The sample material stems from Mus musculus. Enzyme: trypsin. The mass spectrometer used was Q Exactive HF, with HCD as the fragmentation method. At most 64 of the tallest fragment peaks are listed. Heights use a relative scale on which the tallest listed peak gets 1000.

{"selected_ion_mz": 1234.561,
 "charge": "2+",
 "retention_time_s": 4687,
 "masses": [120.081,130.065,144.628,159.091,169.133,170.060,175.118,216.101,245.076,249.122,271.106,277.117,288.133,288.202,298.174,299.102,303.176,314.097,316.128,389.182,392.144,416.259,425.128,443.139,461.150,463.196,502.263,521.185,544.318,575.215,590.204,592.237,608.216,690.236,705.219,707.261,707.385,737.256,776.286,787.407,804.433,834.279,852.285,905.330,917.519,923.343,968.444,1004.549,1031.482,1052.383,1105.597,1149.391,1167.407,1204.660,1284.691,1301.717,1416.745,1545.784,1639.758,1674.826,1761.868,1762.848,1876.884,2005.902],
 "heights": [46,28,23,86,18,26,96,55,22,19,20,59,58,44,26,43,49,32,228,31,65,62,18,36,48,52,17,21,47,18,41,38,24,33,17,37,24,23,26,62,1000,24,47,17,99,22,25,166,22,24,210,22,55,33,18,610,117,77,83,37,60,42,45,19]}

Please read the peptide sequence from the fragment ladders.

A neutral mass of 2467.107 Da follows from the precursor at m/z 1234.561 with charge 2+.

Beginning at water plus a proton (19.018), read the y ions from the C-terminus:
y1 175.118: +156.100 = R
y2 303.176: +128.058 = Q
y3 416.259: +113.083 = L/I
y4 544.318: +128.059 = Q
y5 707.385: +163.067 = Y
y6 804.433: +97.048 = P
y7 917.519: +113.086 = L/I
y8 1004.549: +87.030 = S
y9 1105.597: +101.048 = T
y10 1204.660: +99.063 = V
y11 1301.717: +97.057 = P
y12 1416.745: +115.028 = D
y13 1545.784: +129.039 = E
y14 1674.826: +129.042 = E
y15 1761.868: +87.042 = S
y16 1876.884: +115.016 = D
The last y ion falls 591.23 short of MH+, which corresponds to unidentified residues

The b series is read from the N-terminus and starts from a proton (1.007):
b2 316.128: +315.121 = a gap consistent with E + W
b3 463.196: +147.068 = F
b4 592.237: +129.041 = E
b5 707.261: +115.024 = D
b7 923.343: +216.082 = a gap consistent with D + T, or E + S
b8 1052.383: +129.040 = E
b9 1167.407: +115.024 = D

Result: <gap 315.121>FEDSEEDPVTSLPYQLQR, incomplete where a mass is shown. Read L as L or I.

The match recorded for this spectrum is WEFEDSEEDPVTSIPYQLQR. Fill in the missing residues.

- WE: calculated 315.122, observed 315.121
Whole peptide: calculated 2467.118 Da, measured 2467.107.

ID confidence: near certain, 99%
What each peak is: 120.081 -> imm(F); 159.091 -> imm(W); 175.118 -> y(1); 245.076 -> internal ED; 249.122 -> internal EF-CO; 277.117 -> internal EF; 288.133 -> a(2); 298.174 -> internal PVT; 303.176 -> y(2); 316.128 -> b(2); 389.182 -> internal PYQ; 392.144 -> internal FED; 416.259 -> y(3); 461.150 -> internal EDSE; 463.196 -> b(3); 502.263 -> internal IPYQ; 521.185 -> internal EFED; 544.318 -> y(4); 592.237 -> b(4); 707.261 -> b(5); 707.385 -> y(5); 776.286 -> b(6)-H2O; 787.407 -> y(6)-NH3; 804.433 -> y(6); 905.330 -> b(7)-H2O; 917.519 -> y(7); 923.343 -> b(7); 1004.549 -> y(8); 1052.383 -> b(8); 1105.597 -> y(9); 1149.391 -> b(9)-H2O; 1167.407 -> b(9); 1204.660 -> y(10); 1284.691 -> y(11)-NH3; 1301.717 -> y(11); 1416.745 -> y(12); 1545.784 -> y(13); 1674.826 -> y(14); 1761.868 -> y(15); 1876.884 -> y(16)